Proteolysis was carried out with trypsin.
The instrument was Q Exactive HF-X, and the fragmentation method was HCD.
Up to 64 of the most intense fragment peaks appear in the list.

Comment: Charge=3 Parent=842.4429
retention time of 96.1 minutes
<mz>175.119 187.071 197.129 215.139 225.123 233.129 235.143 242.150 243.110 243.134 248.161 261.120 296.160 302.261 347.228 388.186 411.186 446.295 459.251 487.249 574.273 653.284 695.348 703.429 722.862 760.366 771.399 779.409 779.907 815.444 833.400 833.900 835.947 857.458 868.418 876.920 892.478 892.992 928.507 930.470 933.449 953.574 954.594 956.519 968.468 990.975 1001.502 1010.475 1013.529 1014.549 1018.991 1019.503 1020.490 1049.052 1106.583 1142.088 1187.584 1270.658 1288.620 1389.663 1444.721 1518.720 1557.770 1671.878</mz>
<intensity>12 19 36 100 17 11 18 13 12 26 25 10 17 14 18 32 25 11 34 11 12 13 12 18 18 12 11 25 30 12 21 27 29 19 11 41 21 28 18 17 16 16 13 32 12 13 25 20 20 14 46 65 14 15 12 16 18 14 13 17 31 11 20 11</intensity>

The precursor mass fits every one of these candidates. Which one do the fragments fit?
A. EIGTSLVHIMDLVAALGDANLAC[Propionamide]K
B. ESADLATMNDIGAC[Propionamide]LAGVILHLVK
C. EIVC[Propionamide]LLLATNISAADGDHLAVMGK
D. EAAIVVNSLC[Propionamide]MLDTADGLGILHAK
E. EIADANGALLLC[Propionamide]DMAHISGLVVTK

E, sequence EIADANGALLLC[Propionamide]DMAHISGLVVTK.

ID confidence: highly likely
Explained peaks:
ion	m/z
y2+	248.161
y3+	347.228
y4+	446.295
y7+	703.429
y9+	953.574
y12+	1270.658
y13+	1444.721
y13++	722.862
y14++	779.409
y15++	835.947
y16++	892.478
y18++	956.519
y19++	1013.529
y20++	1049.052
y21++	1106.583
y22++	1142.088
b2+	243.134
b2-H2O+	225.123
b3-H2O+	296.160
b4-H2O+	411.186
b7-H2O+	653.284
a2+	215.139
GAL internal	242.150
ANG internal	243.110
y14++ isotope	779.907